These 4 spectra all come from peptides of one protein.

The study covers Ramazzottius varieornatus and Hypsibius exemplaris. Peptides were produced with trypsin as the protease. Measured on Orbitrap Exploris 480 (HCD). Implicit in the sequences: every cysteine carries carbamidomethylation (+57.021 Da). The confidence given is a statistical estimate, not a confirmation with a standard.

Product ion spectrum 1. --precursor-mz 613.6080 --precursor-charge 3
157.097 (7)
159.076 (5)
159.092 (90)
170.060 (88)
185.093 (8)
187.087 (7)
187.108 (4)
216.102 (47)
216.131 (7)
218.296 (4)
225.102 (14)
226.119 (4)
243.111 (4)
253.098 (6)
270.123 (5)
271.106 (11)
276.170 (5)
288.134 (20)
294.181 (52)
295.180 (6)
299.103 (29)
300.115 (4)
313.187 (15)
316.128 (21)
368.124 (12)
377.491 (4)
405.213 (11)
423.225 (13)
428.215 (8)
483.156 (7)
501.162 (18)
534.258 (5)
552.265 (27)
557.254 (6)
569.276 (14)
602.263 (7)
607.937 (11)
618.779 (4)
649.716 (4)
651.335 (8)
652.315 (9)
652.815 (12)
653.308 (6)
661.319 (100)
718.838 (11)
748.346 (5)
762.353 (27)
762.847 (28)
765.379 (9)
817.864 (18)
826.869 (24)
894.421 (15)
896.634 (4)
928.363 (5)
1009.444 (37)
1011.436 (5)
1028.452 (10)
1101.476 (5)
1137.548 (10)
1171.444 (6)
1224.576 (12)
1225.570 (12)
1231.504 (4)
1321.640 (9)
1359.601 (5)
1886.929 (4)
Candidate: WESDPSKDENVEEFK
Estimated confidence: 99%
Ions assigned:
| m/z | ion |
|---|---|
| 157.097 | internal PS-CO |
| 159.092 | Imm-W |
| 185.093 | internal PS |
| 276.170 | y2-H2O |
| 288.134 | a2 |
| 294.181 | y2 |
| 313.187 | internal PSK |
| 316.128 | b2 |
| 405.213 | y3-H2O |
| 423.225 | y3 |
| 428.215 | internal DPSK |
| 534.258 | y4-H2O |
| 552.265 | y4 |
| 557.254 | internal PSKDE |
| 569.276 | y9++ |
| 607.937 | precursor-NH3+++ |
| 651.335 | y5 |
| 652.315 | y11-H2O++ |
| 652.815 | y11-H2O++ 13C |
| 661.319 | y11++ |
| 718.838 | y12++ |
| 748.346 | y6-NH3 |
| 762.353 | y13++ |
| 765.379 | y6 |
| 817.864 | y14-H2O++ |
| 826.869 | y14++ |
| 894.421 | y7 |
| 928.363 | b8-NH3 |
| 1009.444 | y8 |
| 1137.548 | y9 |
| 1171.444 | b10-NH3 |
| 1224.576 | y10 |
| 1225.570 | y10 13C |
| 1321.640 | y11 |

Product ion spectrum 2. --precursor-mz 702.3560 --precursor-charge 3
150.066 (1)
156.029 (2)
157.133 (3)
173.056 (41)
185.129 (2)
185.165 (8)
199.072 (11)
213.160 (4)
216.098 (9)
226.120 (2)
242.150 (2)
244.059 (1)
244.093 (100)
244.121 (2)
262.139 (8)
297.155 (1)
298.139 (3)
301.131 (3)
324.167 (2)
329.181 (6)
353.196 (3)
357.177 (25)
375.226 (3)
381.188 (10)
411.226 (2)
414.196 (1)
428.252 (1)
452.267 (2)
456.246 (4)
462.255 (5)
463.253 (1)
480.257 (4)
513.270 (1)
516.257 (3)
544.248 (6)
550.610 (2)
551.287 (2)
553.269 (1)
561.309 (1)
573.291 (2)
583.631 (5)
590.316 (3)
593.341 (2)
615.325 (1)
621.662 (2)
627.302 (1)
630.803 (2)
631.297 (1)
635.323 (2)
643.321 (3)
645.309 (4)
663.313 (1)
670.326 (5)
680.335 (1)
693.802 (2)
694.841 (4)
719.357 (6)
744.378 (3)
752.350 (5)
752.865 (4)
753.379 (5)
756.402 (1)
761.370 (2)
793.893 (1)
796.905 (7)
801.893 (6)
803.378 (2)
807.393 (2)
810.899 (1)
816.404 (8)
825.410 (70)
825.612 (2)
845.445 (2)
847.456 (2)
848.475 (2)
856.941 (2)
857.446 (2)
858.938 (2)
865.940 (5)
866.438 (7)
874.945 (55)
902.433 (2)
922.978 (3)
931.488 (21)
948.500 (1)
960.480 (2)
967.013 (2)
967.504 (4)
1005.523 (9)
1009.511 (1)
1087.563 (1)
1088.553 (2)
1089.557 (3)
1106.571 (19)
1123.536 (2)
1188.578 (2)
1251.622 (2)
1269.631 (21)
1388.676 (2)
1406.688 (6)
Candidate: DGALVGSVHYTGTKEQSLDK
Estimated confidence: 99%
Ions assigned:
| m/z | ion |
|---|---|
| 157.133 | internal AL-CO |
| 173.056 | b2 |
| 185.129 | internal AL |
| 185.165 | internal LV-CO |
| 213.160 | internal LV |
| 216.098 | a3 |
| 242.150 | internal GAL |
| 244.093 | b3 |
| 262.139 | y2 |
| 301.131 | internal HY |
| 324.167 | internal SVH |
| 329.181 | a4 |
| 357.177 | b4 |
| 375.226 | y3 |
| 381.188 | internal GSVH |
| 428.252 | a5 |
| 456.246 | b5 |
| 462.255 | y4 |
| 513.270 | b6 |
| 573.291 | y5-NH3 |
| 590.316 | y5 |
| 635.323 | y11++ |
| 694.841 | y12-H2O++ |
| 719.357 | y6 |
| 744.378 | y13-H2O++ |
| 753.379 | y13++ |
| 796.905 | y14++ |
| 816.404 | y15-H2O++ |
| 825.410 | y15++ |
| 847.456 | y7 |
| 865.940 | y16-H2O++ |
| 866.438 | y16-NH3++ |
| 874.945 | y16++ |
| 922.978 | y17-NH3++ |
| 931.488 | y17++ |
| 948.500 | y8 |
| 967.013 | y18++ |
| 1005.523 | y9 |
| 1088.553 | y10-H2O |
| 1089.557 | y10-NH3 |
| 1106.571 | y10 |
| 1251.622 | y11-H2O |
| 1269.631 | y11 |
| 1388.676 | y12-H2O |
| 1406.688 | y12 |

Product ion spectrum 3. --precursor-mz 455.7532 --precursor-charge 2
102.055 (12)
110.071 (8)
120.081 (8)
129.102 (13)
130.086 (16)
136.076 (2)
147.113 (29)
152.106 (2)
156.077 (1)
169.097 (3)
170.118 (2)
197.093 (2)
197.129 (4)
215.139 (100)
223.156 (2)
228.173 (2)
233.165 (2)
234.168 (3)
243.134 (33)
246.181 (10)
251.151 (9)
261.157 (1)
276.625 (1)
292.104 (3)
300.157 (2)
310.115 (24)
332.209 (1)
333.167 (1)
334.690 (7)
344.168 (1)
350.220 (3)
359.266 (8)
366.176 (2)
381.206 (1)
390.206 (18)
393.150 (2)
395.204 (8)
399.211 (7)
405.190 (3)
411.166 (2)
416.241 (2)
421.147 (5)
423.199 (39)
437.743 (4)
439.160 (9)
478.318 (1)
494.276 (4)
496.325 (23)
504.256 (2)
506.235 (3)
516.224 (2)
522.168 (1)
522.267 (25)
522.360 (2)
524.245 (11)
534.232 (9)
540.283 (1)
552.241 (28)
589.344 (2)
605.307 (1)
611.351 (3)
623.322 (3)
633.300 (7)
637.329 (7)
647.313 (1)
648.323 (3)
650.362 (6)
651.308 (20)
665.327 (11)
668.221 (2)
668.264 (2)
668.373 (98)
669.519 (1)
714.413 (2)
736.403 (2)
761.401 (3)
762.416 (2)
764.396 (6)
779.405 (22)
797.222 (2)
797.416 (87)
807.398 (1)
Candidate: LEGDHLVK
Estimated confidence: 99%
Ions assigned:
| m/z | ion |
|---|---|
| 102.055 | Imm-E |
| 110.071 | Imm-H |
| 129.102 | y1-H2O |
| 130.086 | y1-NH3 |
| 147.113 | y1 |
| 215.139 | a2 |
| 223.156 | internal HL-CO |
| 228.173 | y2-H2O |
| 243.134 | b2 |
| 246.181 | y2 |
| 251.151 | internal HL |
| 276.625 | b5++ |
| 300.157 | b3 |
| 310.115 | internal GDH |
| 333.167 | b6++ |
| 334.690 | y6++ |
| 350.220 | internal HLV |
| 359.266 | y3 |
| 366.176 | internal DHL |
| 390.206 | y7-H2O++ |
| 399.211 | y7++ |
| 423.199 | internal GDHL |
| 439.160 | internal EGDH |
| 496.325 | y4 |
| 524.245 | a5 |
| 534.232 | b5-H2O |
| 552.241 | b5 |
| 611.351 | y5 |
| 637.329 | a6 |
| 647.313 | b6-H2O |
| 650.362 | y6-H2O |
| 665.327 | b6 |
| 668.373 | y6 |
| 736.403 | a7 |
| 764.396 | b7 |
| 779.405 | y7-H2O |
| 797.416 | y7 |

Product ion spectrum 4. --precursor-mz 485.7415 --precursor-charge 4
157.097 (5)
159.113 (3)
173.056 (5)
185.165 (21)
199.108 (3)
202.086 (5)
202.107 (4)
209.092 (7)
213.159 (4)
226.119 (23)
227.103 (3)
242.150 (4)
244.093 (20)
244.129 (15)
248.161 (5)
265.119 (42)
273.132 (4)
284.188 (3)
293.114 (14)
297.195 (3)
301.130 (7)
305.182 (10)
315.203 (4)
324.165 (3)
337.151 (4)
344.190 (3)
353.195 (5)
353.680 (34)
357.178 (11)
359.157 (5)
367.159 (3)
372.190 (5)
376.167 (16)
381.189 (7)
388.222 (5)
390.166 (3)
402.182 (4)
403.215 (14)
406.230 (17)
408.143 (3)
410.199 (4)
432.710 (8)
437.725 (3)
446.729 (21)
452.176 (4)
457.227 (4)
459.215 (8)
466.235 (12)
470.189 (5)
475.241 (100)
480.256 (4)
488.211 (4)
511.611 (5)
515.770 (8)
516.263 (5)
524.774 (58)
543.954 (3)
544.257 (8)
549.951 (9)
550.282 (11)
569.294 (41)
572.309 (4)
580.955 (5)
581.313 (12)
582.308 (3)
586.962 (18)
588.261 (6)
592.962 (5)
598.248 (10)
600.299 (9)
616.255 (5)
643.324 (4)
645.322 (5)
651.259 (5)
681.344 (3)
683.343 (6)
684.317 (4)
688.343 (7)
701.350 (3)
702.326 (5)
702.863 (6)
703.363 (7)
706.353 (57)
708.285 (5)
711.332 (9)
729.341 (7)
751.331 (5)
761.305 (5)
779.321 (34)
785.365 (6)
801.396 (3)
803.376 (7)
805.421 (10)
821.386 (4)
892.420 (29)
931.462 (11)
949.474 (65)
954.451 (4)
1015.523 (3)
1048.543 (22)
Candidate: YEDKDGALVGSVHYTGTK
Estimated confidence: 99%
Ions assigned:
| m/z | ion |
|---|---|
| 157.097 | internal VG |
| 173.056 | internal DG |
| 185.165 | internal LV-CO |
| 213.159 | internal LV |
| 242.150 | internal GAL |
| 244.093 | internal DGA |
| 244.129 | internal DK |
| 248.161 | y2 |
| 265.119 | a2 |
| 293.114 | b2 |
| 301.130 | internal HY |
| 305.182 | y3 |
| 324.165 | internal SVH |
| 353.680 | y6++ |
| 357.178 | internal DGAL |
| 359.157 | internal DKD |
| 372.190 | internal KDGA |
| 381.189 | internal GSVH |
| 388.222 | y4-H2O |
| 390.166 | b7++ |
| 403.215 | y7++ |
| 406.230 | y4 |
| 408.143 | b3 |
| 437.725 | y8-H2O++ |
| 446.729 | y8++ |
| 466.235 | y9-H2O++ |
| 475.241 | y9++ |
| 511.611 | y15+++ |
| 515.770 | y10-H2O++ |
| 516.263 | y10-NH3++ |
| 524.774 | y10++ |
| 549.951 | y16+++ |
| 550.282 | y16+++ 13C |
| 569.294 | y5 |
| 572.309 | y11-H2O++ |
| 581.313 | y11++ |
| 592.962 | y17+++ |
| 651.259 | b5 |
| 688.343 | y6-H2O |
| 702.863 | y14++ |
| 703.363 | y14++ 13C |
| 706.353 | y6 |
| 708.285 | b6 |
| 751.331 | a7 |
| 761.305 | b7-H2O |
| 779.321 | b7 |
| 805.421 | y7 |
| 931.462 | y9-H2O |
| 949.474 | y9 |
| 1048.543 | y10 |

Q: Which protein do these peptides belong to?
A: Secretory-abundant heat soluble protein 2 (SAHS2, J7MAN2, Ramazzottius varieornatus).

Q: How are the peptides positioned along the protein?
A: WESDPSKDENVEEFK (40-54), YEDKDGALVGSVHYTGTK (119-136), DGALVGSVHYTGTKEQSLDK (123-142), LEGDHLVK (150-157).

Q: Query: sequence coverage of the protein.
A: Coverage 27% (47/174 residues).